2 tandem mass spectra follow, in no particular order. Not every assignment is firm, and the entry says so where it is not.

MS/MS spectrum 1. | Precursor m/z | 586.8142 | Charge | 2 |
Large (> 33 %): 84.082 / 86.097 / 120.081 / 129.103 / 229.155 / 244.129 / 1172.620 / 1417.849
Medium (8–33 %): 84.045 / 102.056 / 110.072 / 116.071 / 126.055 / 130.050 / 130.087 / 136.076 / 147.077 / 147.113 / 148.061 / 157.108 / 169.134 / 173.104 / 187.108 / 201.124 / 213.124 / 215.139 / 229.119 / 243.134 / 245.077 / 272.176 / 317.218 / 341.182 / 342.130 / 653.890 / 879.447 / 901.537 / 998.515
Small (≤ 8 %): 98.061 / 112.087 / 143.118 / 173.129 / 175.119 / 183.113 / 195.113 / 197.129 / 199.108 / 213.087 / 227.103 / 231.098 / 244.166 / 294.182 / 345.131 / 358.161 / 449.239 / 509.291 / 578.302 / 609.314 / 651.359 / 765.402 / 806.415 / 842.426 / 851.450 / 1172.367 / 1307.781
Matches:
* RTFFVGGNFK (80%)
* anything else (20%)
Peak assignments: 84.082 = imm. K-NH3, 112.087 = imm. R-NH3, 120.081 = imm. F, 129.103 = y(1)-H2O, 130.087 = y(1)-NH3, 147.113 = y(1), 294.182 = y(2), 578.302 = precursor-NH3(2+), 651.359 = b(5), 765.402 = b(7), 851.450 = a(8), 879.447 = b(8), 998.515 = y(9)-H2O, 1172.620 = precursor

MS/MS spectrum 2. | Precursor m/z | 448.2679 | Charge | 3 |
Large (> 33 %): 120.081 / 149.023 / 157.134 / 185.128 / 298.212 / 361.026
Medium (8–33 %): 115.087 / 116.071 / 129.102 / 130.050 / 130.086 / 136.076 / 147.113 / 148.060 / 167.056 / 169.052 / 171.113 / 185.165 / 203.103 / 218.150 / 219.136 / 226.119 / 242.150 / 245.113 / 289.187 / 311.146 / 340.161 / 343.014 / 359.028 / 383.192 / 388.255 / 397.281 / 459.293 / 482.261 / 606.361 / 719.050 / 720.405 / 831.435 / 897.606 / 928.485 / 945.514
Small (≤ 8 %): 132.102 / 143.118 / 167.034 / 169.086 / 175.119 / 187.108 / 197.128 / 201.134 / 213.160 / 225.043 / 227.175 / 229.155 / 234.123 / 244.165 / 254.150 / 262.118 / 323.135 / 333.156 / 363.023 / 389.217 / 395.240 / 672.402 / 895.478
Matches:
* ALIVPQNFAVAAK at M+1 (99%)
Theoretical neutral mass: 1340.7816 Da
Peak assignments: 120.081 = imm. F, 129.102 = y(1)-H2O, 130.086 = y(1)-NH3, 147.113 = y(1), 157.134 = a(2), 185.128 = b(2), 218.150 = y(2), 242.150 = internal AVA, 289.187 = y(3), 298.212 = b(3), 333.156 = internal NFA, 340.161 = internal PQN, 388.255 = y(4), 389.217 = internal FAVA, 397.281 = b(4), 459.293 = y(5), 606.361 = y(6), 720.405 = y(7), 831.435 = y(8)-NH3, 928.485 = y(9)-NH3, 945.514 = y(9)

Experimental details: Proteins were cut into peptides with trypsin. Measurements were performed with Q Exactive as the instrument.